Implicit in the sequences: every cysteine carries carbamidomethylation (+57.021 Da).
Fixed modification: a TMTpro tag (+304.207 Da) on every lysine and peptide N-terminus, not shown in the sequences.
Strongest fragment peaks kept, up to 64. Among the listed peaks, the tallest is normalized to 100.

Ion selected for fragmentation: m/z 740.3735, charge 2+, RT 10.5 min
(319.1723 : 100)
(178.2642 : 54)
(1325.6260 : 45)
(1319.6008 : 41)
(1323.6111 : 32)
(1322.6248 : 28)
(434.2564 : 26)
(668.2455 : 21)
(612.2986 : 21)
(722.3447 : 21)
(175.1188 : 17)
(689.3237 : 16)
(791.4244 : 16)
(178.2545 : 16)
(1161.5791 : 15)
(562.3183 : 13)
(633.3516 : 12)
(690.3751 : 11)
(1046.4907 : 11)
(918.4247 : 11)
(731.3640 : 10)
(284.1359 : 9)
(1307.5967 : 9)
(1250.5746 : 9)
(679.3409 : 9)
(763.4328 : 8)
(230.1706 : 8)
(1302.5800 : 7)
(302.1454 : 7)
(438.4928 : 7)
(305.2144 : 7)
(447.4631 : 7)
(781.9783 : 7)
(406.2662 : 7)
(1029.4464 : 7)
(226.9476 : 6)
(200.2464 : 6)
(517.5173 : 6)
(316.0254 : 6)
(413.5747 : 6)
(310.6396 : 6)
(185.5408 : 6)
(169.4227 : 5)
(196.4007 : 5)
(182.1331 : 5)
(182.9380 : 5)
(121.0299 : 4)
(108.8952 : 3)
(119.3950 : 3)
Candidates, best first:
- EQAGTPASDGSR (99%)
Formula: C53[13C]7H99N17[15N]2O24; Calculated monoisotopic mass: 1478.7286 Da; Precursor error: +2.6 ppm; Explained intensity: 41%; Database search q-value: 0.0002; Species: Mus musculus; Observed mass: 1478.732 Da; Order not fixed by the main ion series: P6-D9, G10-S11
Fragment assignments: 319.17 -> y3 | 434.26 -> b1 | 175.12 -> y1 | 689.32 -> y7 | 791.42 -> b5 | 1161.58 -> b9 | 562.32 -> b2 | 633.35 -> b3 | 690.38 -> b4 | 1046.49 -> y11 | 918.42 -> y10 | 731.36 -> p-H2O++ | 763.43 -> a5 | 302.15 -> y3-NH3 | 305.21 -> tag ion | 406.27 -> a1 | 1029.45 -> y11-NH3

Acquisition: Sampled organism(s): Mus musculus. Conditions of this sample: material: heart. Protein digestion was performed with trypsin. Spectra were recorded on Orbitrap Fusion Lumos using HCD fragmentation.